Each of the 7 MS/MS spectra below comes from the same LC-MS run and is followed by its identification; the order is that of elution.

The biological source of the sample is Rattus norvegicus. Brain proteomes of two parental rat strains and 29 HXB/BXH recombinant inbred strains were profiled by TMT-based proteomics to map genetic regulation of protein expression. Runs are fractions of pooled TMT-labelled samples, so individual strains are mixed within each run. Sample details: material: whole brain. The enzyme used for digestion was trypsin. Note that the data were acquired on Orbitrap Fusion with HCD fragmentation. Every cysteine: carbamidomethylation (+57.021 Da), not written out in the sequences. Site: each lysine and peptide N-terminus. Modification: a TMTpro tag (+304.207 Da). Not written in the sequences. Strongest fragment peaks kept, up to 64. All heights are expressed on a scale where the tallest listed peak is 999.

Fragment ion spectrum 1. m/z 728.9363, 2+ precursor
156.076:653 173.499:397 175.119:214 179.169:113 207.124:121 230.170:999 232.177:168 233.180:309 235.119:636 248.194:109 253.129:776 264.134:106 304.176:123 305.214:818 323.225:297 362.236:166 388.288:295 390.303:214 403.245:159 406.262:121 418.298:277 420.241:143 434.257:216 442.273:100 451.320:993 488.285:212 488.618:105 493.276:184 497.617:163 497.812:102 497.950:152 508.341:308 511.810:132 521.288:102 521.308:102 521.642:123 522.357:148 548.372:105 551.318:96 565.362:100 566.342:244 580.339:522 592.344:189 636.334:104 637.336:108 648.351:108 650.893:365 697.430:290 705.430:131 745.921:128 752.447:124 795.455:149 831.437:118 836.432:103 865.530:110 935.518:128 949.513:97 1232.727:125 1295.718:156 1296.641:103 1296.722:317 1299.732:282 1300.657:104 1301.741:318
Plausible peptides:
1. GMVITEAK [90%]
Molecular formula: C52[13C]14H115N11[15N]4O18S
Mass error: -2.5 ppm
Precursor neutral mass: 1455.858 Da
Peak identities: intact tag at 305.214; b1 at 362.236; y1 at 451.320; b2 at 493.276; y2 at 522.357; b3 at 592.344; b4 at 705.430; y4 at 752.447; y5 at 865.530; b6 at 935.518

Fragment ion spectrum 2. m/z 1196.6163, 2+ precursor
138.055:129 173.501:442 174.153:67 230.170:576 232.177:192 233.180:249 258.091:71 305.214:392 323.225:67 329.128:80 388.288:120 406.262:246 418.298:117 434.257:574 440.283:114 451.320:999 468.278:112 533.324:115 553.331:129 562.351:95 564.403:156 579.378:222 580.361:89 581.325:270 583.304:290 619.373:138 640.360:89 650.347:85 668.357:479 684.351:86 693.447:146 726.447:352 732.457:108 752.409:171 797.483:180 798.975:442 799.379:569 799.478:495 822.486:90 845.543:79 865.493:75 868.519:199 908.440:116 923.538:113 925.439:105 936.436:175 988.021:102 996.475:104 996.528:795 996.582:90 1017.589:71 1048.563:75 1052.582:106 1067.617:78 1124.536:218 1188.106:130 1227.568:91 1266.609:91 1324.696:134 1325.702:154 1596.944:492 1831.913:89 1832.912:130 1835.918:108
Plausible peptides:
1. YDTDHSGFIETEELK [99%]
Molecular formula: C94[13C]14H164N20[15N]4O36
Mass error: +3.7 ppm
Precursor neutral mass: 2391.218 Da
Peak identities: intact tag at 305.214; a1 at 440.283; y1 at 451.320; b1 at 468.278; y2 at 564.403; b2 at 583.304; b3 at 684.351; y3 at 693.447; b4 at 799.379; y4 at 822.486; a5 at 908.440; y5 at 923.538; b5 at 936.436; y6 at 1052.582; precursor-NH3^2 at 1188.106; b8 at 1227.568

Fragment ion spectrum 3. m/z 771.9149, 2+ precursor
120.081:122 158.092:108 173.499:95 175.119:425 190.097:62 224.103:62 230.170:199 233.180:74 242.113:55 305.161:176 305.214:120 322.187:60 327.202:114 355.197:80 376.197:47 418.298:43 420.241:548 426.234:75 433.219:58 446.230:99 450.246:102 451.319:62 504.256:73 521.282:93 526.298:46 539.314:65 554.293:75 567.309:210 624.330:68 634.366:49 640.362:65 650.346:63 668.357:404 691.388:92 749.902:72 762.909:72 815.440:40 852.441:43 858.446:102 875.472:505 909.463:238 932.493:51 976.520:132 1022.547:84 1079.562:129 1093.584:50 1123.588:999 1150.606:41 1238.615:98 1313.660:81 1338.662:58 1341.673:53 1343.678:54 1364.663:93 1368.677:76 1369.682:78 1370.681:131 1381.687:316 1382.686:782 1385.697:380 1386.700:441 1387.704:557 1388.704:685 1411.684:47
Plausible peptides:
1. DFTPSGIAGAFR [99%]
Molecular formula: C64[13C]7H108N16[15N]2O20
Mass error: -0.7 ppm
Precursor neutral mass: 1541.815 Da
Peak identities: imm F at 120.081; y1-NH3 at 158.092; y1 at 175.119; internal PSG-H2O at 224.103; internal PSG at 242.113; y2-NH3 at 305.161; intact tag at 305.214; y2 at 322.187; internal PSGI at 355.197; y3-NH3 at 376.197; b1 at 420.241; internal PSGIA at 426.234; y4-NH3 at 433.219; y4 at 450.246; y5-NH3 at 504.256; y5 at 521.282; a2 at 539.314; b2 at 567.309; y6 at 634.366; a3 at 640.362; b3-H2O at 650.346; b3 at 668.357; y7 at 691.388; precursor-H2O^2 at 762.909; b5 at 852.441; y9-NH3 at 858.446; y9 at 875.472; b6 at 909.463; y10 at 976.520; b7 at 1022.547; b8 at 1093.584; y11 at 1123.588; b9 at 1150.606

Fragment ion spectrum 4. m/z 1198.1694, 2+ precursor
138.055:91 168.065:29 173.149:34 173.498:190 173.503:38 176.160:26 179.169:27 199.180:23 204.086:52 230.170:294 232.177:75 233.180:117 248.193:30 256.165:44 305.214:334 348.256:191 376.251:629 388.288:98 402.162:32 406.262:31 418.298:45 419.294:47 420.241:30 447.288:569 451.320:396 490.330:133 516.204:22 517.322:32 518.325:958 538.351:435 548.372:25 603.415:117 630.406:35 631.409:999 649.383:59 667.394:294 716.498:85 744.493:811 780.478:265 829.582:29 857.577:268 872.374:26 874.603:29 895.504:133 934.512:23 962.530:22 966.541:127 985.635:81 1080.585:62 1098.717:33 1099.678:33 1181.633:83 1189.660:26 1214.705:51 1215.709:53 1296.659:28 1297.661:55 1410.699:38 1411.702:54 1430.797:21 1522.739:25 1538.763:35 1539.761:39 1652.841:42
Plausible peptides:
1. AAALLLQNDTNADIESK [99%]
Molecular formula: C91[13C]14H177N23[15N]4O35
Mass error: -0.4 ppm
Precursor neutral mass: 2394.324 Da
Peak identities: internal AAL at 256.165; intact tag at 305.214; a1 at 348.256; b1 at 376.251; internal DTNA at 402.162; a2 at 419.294; b2 at 447.288; y1 at 451.320; a3 at 490.330; b3 at 518.325; y2 at 538.351; a4 at 603.415; b4 at 631.409; y3-H2O at 649.383; y3 at 667.394; a5 at 716.498; b5 at 744.493; y4 at 780.478; a6 at 829.582; b6 at 857.577; y5 at 895.504; y6 at 966.541; b7 at 985.635; y7 at 1080.585; b8 at 1099.678; y8 at 1181.633; precursor-NH3^2 at 1189.660; b9 at 1214.705; b9 isotope at 1215.709; y9 at 1296.659; y10 at 1410.699; y10 isotope at 1411.702; y11 at 1538.763; y11 isotope at 1539.761

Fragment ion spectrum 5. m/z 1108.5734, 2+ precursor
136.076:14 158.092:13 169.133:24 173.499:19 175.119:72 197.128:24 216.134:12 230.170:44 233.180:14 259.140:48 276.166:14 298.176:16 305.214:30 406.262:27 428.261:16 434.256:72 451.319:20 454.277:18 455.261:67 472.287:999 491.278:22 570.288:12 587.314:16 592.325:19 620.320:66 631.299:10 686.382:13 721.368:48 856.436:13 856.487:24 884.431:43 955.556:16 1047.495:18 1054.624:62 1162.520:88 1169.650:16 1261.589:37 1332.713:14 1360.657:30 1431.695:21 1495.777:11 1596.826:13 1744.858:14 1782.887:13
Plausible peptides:
1. EGETYYDVVAVVDPVTR [99%]
Molecular formula: C93[13C]7H155N21[15N]2O33
Mass error: -0.5 ppm
Precursor neutral mass: 2215.132 Da
Peak identities: imm Y at 136.076; y1-NH3 at 158.092; internal PV-CO at 169.133; y1 at 175.119; internal PV at 197.128; y2-NH3 at 259.140; y2 at 276.166; internal PVT at 298.176; intact tag at 305.214; a1 at 406.262; b1 at 434.256; y4-H2O at 454.277; y4-NH3 at 455.261; y4 at 472.287; b2 at 491.278; y5-NH3 at 570.288; y5 at 587.314; a3 at 592.325; b3 at 620.320; y6 at 686.382; b4 at 721.368; a5 at 856.436; y8 at 856.487; b5 at 884.431; y9 at 955.556; b6 at 1047.495; y10 at 1054.624; b7 at 1162.520; y11 at 1169.650; b8 at 1261.589; y12 at 1332.713; b9 at 1360.657; b10 at 1431.695; y13 at 1495.777; y14 at 1596.826; b13 at 1744.858; y16 at 1782.887

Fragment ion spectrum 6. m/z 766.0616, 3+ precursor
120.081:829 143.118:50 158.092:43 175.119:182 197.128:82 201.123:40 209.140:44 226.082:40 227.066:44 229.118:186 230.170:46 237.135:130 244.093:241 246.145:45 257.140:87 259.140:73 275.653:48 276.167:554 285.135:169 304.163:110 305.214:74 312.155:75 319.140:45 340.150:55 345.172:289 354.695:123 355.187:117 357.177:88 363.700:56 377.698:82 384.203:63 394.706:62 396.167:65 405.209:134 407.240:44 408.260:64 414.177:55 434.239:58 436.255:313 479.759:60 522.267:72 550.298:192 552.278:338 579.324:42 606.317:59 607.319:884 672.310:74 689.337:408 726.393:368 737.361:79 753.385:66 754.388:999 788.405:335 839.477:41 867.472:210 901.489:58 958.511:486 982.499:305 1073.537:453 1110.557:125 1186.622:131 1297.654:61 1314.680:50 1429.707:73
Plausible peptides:
1. MNGFIDQIDGIVHFETR [99%]
Molecular formula: C96[13C]7H159N25[15N]2O30S
Mass error: -0.6 ppm
Precursor neutral mass: 2295.163 Da
Peak identities: imm F at 120.081; y1-NH3 at 158.092; y1 at 175.119; internal ID-CO at 201.123; internal VH-CO at 209.140; internal ID at 229.118; internal VH at 237.135; internal DQ at 244.093; internal HF-CO at 257.140; y2-NH3 at 259.140; y2 at 276.167; internal HF at 285.135; intact tag at 305.214; internal NGF at 319.140; y5^2 at 345.172; internal IDQ at 357.177; internal VHF at 384.203; y6^2 at 394.706; internal HFE-H2O at 396.167; y3 at 405.209; internal GIVH at 407.240; a1 at 408.260; internal HFE at 414.177; b1 at 436.255; y8^2 at 479.759; b2 at 550.298; y4 at 552.278; a3 at 579.324; b3 at 607.319; y5-NH3 at 672.310; y5 at 689.337; a4 at 726.393; b4-NH3 at 737.361; b4 at 754.388; y6 at 788.405; a5 at 839.477; b5 at 867.472; y7 at 901.489; y8 at 958.511; b6 at 982.499; y9 at 1073.537; b7 at 1110.557; y10 at 1186.622; y11-NH3 at 1297.654; y11 at 1314.680; y12 at 1429.707

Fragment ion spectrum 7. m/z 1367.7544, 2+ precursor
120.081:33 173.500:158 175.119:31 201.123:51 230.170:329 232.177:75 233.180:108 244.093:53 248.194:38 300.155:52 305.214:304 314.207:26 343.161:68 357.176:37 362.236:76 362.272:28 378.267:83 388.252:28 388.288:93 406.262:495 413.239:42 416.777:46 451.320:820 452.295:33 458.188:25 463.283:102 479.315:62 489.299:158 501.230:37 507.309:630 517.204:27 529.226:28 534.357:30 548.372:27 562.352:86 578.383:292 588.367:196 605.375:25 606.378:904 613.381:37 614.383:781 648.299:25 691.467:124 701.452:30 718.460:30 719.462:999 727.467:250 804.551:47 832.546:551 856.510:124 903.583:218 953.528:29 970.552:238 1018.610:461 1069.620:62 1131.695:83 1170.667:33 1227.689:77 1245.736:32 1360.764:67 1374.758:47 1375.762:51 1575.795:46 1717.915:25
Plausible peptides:
1. TTVLLADINDFGTVNEIYK [99%]
Molecular formula: C112[13C]14H202N24[15N]4O38
Mass error: -5.2 ppm
Precursor neutral mass: 2733.494 Da
Peak identities: imm F at 120.081; internal TV at 201.123; internal NE at 244.093; internal LAD at 300.155; intact tag at 305.214; internal TVL at 314.207; internal DIN at 343.161; internal NEI at 357.176; a1 at 378.267; b1 at 406.262; internal LLAD at 413.239; y1 at 451.320; internal DIND at 458.188; a2 at 479.315; b2-H2O at 489.299; b2 at 507.309; a3 at 578.383; b3-H2O at 588.367; b3 at 606.378; y2 at 614.383; a4 at 691.467; b4-H2O at 701.452; b4 at 719.462; y3 at 727.467; a5 at 804.551; b5 at 832.546; y4 at 856.510; b6 at 903.583; y5-NH3 at 953.528; y5 at 970.552; b7 at 1018.610; y6 at 1069.620; b8 at 1131.695; y7 at 1170.667; y8 at 1227.689; b9 at 1245.736; b10 at 1360.764; y9 at 1374.758; y9 isotope at 1375.762